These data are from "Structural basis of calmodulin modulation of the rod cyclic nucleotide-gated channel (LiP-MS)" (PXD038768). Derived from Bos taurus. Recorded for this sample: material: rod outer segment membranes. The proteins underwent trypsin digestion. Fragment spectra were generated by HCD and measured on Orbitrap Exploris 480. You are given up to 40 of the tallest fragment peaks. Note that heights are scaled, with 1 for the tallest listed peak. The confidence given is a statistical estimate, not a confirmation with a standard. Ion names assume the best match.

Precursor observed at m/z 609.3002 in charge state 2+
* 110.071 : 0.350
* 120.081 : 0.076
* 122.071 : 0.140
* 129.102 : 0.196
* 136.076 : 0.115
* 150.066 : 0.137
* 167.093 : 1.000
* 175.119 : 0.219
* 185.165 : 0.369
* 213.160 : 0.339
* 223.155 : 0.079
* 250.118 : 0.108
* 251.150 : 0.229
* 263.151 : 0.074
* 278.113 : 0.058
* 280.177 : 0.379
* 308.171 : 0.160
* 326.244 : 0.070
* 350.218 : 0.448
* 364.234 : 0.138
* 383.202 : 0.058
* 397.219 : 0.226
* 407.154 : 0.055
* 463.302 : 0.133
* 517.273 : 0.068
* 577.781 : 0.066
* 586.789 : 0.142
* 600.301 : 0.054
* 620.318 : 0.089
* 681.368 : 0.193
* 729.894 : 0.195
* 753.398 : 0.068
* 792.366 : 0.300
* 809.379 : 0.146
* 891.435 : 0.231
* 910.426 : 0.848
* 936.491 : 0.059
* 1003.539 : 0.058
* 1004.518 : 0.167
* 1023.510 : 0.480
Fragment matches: 175.119 [y1] | 517.273 [y4] | 809.379 [y6] | 910.426 [y7] | 1023.510 [y8] | 308.171 [b2] | 167.093 [a1] | 280.177 [a2] | 407.154 [int. YEN] | 110.071 [immonium H] | 136.076 [immonium Y]
Proposed sequence: H(+57.02)LTYENVER
Match confidence: 80%
Also possible: (+57.02)-HLTYENVER, 10%
Too few site-determining ions to place the modification firmly.